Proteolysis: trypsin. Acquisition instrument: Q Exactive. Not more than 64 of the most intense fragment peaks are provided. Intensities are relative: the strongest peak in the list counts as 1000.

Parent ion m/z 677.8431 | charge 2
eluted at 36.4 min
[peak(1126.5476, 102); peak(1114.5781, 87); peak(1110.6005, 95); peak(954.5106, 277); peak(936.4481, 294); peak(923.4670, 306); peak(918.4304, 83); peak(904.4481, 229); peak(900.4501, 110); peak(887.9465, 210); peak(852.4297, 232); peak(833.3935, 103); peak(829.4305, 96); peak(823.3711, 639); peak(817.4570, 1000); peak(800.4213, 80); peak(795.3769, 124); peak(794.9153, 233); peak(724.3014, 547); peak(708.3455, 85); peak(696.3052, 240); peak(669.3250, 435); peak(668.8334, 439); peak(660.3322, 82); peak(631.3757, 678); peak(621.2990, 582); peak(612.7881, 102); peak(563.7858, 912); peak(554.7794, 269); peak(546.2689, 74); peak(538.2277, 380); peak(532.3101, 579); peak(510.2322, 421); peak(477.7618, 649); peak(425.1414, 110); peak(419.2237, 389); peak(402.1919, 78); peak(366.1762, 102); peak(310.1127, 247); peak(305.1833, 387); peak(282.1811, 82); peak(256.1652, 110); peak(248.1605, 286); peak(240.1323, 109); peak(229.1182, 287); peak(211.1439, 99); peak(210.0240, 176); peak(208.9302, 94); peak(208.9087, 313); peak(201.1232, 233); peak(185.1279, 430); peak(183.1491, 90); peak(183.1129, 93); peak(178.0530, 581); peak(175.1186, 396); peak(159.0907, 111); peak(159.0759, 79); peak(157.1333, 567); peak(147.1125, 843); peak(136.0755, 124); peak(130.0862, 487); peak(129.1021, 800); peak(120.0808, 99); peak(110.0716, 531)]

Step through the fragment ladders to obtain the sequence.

The precursor, m/z 677.8431 with charge state 2+, has neutral mass 1353.672 Da.

Stepping through the y ions from the C-terminus, beginning from water plus a proton (19.018):
y1 147.1125: +128.0947 = K
y2 248.1605: +101.0480 = T
y3 305.1833: +57.0228 = G
y4 419.2237: +114.0404 = N
y5 532.3101: +113.0864 = L/I
y6 631.3757: +99.0656 = V
y7 817.4570: +186.0813 = W
y8 954.5106: +137.0536 = H
y10 1126.5476: +172.0370 = a gap, perhaps D + G
MH+ minus the last y ion: 228.13 = unidentified residues

b ions: N-terminus first, starting mass one proton (1.007):
b2 229.1182: +228.1109 = a gap, perhaps D + L/I, or E + V, or M + P
b? 538.2277: +309.1095 = unidentified residues
b? 724.3014: +186.0737 = W
b? 823.3711: +99.0697 = V
b? 936.4481: +113.0770 = L/I

Result: {228.1109}{172.0370}HWVLNGTK, incomplete where a mass is shown. Mass does not tell L from I, so L stands for either.

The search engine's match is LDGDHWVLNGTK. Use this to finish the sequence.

LD weighs 228.111, for the gap of 228.1109.
GD weighs 172.048, for the gap of 172.0370.
Total: 1353.668 Da calculated, 1353.672 Da from the precursor.

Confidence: very strong
Assigned peaks: Imm-H (110.0716), y1-H2O (129.1021), y1-NH3 (130.0862), y1 (147.1125), int(GT) (159.0759), Imm-W (159.0907), a2 (201.1232), b2 (229.1182), y2 (248.1605), y3 (305.1833), int(GDH) (310.1127), y4-NH3 (402.1919), y4 (419.2237), int(DGDH) (425.1414), y8^2 (477.7618), a5 (510.2322), y5 (532.3101), b5 (538.2277), y10-H2O^2 (554.7794), y10^2 (563.7858), y11-NH3^2 (612.7881), y11^2 (621.2990), y6 (631.3757), prec-H2O^2 (668.8334), prec-NH3^2 (669.3250), a6 (696.3052), b6 (724.3014), a7 (795.3769), y7-NH3 (800.4213), y7 (817.4570), b7 (823.3711), b8 (936.4481), y8 (954.5106), y10 (1126.5476)
Further peaks fit a co-eluting peptide: EHVPEPGTAPLAGNSIATDR, 3+, precursor 678.01. Ions: y1 (175.1186), b3 (366.1762), y9 (904.4481), b9 (918.4304), y11 (1114.5781)